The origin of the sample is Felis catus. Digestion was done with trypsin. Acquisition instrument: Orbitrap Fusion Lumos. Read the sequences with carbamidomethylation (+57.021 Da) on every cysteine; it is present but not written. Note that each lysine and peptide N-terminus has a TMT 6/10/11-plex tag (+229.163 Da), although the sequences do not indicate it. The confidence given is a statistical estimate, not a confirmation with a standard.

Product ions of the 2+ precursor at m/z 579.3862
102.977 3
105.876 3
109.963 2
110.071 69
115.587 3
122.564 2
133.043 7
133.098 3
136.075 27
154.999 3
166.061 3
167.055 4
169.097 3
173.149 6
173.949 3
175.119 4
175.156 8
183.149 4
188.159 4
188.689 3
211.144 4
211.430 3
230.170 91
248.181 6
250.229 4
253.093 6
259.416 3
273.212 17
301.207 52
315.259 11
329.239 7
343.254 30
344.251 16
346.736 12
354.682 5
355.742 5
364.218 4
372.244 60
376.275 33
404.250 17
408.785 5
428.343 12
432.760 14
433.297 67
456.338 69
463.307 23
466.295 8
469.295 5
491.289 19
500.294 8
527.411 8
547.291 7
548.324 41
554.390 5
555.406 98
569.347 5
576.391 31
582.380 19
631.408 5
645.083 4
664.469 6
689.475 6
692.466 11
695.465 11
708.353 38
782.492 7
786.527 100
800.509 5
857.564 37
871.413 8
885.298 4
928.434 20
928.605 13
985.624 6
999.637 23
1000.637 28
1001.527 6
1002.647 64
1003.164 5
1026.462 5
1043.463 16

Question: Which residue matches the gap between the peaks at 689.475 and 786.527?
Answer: Observed difference: 97.052. Matching residue: proline (P). Residue mass: 97.053.

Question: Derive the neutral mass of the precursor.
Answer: Neutral mass: 1156.758 Da; formula: (m/z − 1.00728) × 2.

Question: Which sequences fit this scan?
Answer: AAPILSK
Estimated probability: 0.99
Alternative assignments: nothing close

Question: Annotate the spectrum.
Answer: tag ion = 230.170; a1 = 273.212; b1 = 301.207; a2 = 344.251; b2 = 372.244; y1 = 376.275; y2 = 463.307; b3 = 469.295; a4 = 554.390; y3 = 576.391; b4 = 582.380; y4 = 689.475; b5 = 695.465; b6 = 782.492; y5 = 786.527; y6 = 857.564

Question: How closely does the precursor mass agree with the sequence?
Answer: We calculate m/z 579.3865, so the error is -0.6 ppm.

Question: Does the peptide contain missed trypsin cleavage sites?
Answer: It has none.